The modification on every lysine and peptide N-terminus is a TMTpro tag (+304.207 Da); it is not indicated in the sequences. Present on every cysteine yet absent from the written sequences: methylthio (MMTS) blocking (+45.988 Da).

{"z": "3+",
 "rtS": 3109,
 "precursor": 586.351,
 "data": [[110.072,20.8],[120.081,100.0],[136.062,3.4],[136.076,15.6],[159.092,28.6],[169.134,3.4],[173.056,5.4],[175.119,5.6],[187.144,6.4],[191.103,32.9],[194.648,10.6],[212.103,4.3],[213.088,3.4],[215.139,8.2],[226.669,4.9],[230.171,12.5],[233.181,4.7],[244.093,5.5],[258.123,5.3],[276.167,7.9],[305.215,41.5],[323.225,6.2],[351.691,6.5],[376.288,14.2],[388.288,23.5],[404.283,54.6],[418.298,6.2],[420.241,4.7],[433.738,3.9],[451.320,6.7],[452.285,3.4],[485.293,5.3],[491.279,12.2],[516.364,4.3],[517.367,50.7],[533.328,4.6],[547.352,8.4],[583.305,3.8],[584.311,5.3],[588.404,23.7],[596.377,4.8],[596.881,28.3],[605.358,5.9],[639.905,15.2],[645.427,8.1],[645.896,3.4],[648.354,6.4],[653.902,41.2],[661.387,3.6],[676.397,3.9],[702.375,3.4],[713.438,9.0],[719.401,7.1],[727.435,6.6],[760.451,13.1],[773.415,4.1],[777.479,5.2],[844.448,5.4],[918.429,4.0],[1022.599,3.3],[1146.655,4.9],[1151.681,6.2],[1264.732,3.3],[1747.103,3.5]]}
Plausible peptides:
1. VLAGDKNFITA - 0.99
Mods: only the fixed ones
Calculated mass: 1756.0380 Da
Intensity explained: 60%
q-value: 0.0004
Source protein: Alpha-actinin-4 (ACTN4, O43707)
Protein positions: 854-864
Species: Homo sapiens
Precursor neutral mass: 1756.031 Da
Termini: one end was not made by the enzyme
Residues the ladder does not order: T10-A11
Assigned peaks:
F immonium: 120.081
b1+: 404.283
b2+: 517.367
intact tag: 305.215
b7++: 653.902
y2+: 191.103
b6++: 596.881
b3+: 588.404
a1+: 376.288
b5+: 760.451
int(KN): 547.352
int(IT): 215.139
b4+: 645.427
int(GDKN): 719.401
b8++: 727.435
int(IT-CO): 187.144
int(GDK): 605.358
int(AGD): 244.093
int(GD): 173.056
int(AGDK): 676.397

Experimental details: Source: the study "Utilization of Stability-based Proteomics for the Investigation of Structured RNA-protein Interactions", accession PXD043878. Taxonomy: Homo sapiens. Sample conditions: strain: LNCaP; material: nuclear lysate. Cleaved with trypsin. Instrument and fragmentation method: Orbitrap Exploris 480, HCD.